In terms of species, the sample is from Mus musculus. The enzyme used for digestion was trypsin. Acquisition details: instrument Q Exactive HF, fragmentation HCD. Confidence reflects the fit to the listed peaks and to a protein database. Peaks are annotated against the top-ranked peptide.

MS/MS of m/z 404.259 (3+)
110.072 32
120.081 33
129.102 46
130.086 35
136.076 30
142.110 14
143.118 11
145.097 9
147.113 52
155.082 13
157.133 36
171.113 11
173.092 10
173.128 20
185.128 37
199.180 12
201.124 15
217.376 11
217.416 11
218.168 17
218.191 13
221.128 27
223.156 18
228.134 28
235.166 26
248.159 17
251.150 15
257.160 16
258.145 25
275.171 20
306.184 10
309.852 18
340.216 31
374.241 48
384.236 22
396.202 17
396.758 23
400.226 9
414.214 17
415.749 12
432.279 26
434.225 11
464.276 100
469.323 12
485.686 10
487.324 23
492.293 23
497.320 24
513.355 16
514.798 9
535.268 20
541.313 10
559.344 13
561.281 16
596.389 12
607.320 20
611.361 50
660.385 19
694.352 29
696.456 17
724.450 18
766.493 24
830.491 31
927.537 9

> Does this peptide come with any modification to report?
Negative.

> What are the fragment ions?
129.102 (y1-H2O), 130.086 (y1-NH3), 147.113 (y1), 257.160 (y2-H2O), 258.145 (y2-NH3), 275.171 (y2), 306.184 (b5^2), 374.241 (y3), 384.236 (b3), 469.323 (a4), 487.324 (y4), 497.320 (b4), 611.361 (b5), 696.456 (a6), 724.450 (b6)

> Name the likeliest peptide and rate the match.
LRNINLIVQK 99%

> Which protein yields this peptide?
AP-1 complex subunit beta-1 (Ap1b1, O35643), residues 303 to 312; the same sequence is also encoded elsewhere (other genes: 1).

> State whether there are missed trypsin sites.
The chain stayed uncut after R2, which makes 1.